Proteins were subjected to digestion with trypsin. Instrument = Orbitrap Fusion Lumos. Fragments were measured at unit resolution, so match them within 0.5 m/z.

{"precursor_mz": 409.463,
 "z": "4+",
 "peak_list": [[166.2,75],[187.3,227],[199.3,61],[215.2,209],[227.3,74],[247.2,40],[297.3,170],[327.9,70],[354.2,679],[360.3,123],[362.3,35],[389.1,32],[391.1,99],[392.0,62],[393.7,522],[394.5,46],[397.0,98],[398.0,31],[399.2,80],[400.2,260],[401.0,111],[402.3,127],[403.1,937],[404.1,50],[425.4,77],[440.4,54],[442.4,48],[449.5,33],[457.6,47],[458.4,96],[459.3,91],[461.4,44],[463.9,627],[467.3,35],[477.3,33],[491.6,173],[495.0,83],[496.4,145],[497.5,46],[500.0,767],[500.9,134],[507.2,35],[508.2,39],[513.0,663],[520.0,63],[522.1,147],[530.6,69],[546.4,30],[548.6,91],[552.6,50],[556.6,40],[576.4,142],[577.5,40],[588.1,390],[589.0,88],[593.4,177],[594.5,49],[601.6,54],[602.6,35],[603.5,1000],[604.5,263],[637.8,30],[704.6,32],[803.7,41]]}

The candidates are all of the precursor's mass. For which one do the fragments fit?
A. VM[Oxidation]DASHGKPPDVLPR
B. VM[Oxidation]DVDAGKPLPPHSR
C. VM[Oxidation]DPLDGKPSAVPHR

VM[Oxidation]DVDAGKPLPPHSR, listed as B. Matching b and y ions: 11 for A, 23 for B and 9 for C.

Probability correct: 99%
Marked peaks:
y3+	399.2
y4+	496.4
y5+	593.4
y5++	297.3
y7++	402.3
y9++	495.0
y10++	530.6
y11++	588.1
y13+++	463.9
b2+	247.2
b3+	362.3
b4+	461.4
b7+	704.6
y10+++ or y6++	354.2
y14+++ or b10-H2O++	513.0
b5+ or y5-NH3+	576.4
y4+ isotope	497.5
y5+ isotope	594.5